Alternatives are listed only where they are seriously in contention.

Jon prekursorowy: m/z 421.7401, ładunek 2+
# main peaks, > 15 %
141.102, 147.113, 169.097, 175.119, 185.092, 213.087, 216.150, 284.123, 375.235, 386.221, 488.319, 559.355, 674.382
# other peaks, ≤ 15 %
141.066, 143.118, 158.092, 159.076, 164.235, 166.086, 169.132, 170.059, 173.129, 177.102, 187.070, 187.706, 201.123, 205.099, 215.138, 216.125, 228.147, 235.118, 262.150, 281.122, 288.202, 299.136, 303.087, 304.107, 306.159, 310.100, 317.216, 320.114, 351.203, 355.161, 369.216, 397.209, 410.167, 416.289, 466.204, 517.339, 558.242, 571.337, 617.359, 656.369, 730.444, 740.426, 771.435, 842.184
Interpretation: APDAILSR, very strong
PTMs: none
Chemical formula: C36H63N11O12
Calculated mass: 841.4658 Da
Error: -0.1 ppm
Matched intensity: 70%
Cleavages seen: 7 of 7
Neutral mass: 841.466 Da
Peptide ends: one end was not made by the enzyme
Assignments:
175.119 y1 +R
262.150 y2 +S
375.235 y3 +L
488.319 y4 +I
559.355 y5 +A
674.382 y6 +D
771.435 y7 +P
386.221 y7^2+
169.097 b2 +AP
284.123 b3 +D
355.161 b4 +A
158.092 y1-NH3
656.369 y6-H2O
141.102 a2
159.076 DA-CO internal
173.129 LS-CO internal
185.092 PD-CO internal
187.070 DA internal
201.123 LS internal
213.087 PD internal
397.209 PDAI internal

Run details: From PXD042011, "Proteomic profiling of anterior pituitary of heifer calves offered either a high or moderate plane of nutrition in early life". Source organism: Bos taurus. Digestion was done with trypsin. The measurements used Q Exactive HF as the mass spectrometer and HCD for fragmentation.